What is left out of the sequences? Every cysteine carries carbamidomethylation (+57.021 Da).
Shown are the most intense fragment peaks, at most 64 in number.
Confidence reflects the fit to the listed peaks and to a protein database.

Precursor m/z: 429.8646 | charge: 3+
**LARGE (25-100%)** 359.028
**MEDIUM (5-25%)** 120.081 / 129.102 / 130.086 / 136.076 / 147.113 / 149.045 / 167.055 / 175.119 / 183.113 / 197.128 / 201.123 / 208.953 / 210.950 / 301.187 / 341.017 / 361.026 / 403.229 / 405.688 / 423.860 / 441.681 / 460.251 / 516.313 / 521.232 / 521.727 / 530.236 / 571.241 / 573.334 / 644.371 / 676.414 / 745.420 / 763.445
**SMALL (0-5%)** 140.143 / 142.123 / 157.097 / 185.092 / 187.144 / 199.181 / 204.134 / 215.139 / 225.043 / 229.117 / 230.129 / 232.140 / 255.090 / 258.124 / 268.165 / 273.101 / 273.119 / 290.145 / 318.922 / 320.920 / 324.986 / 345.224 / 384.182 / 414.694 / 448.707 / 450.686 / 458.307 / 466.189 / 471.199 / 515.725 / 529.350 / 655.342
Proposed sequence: EVYELLDSPGK, carrying a calcium ion in place of two protons (+37.947 Da) at an undetermined site
Posterior probability: 45%
Neutral mass: 1286.572 Da
Fragment matches: 147.113 = y1+, 204.134 = y2+, 301.187 = y3+, 384.182 = y7++, 448.707 = y8++, 530.236 = y9++, 229.117 = b2+, 129.102 = y1-H2O+, 130.086 = y1-NH3+, 521.727 = y9-NH3++, 201.123 = a2+, 423.860 = precursor-H2O+++, 136.076 = imm Y

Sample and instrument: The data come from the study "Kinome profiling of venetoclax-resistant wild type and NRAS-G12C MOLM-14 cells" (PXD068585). Species of origin: Homo sapiens. Cleavage enzyme: trypsin. These are HCD spectra acquired on Q Exactive HF.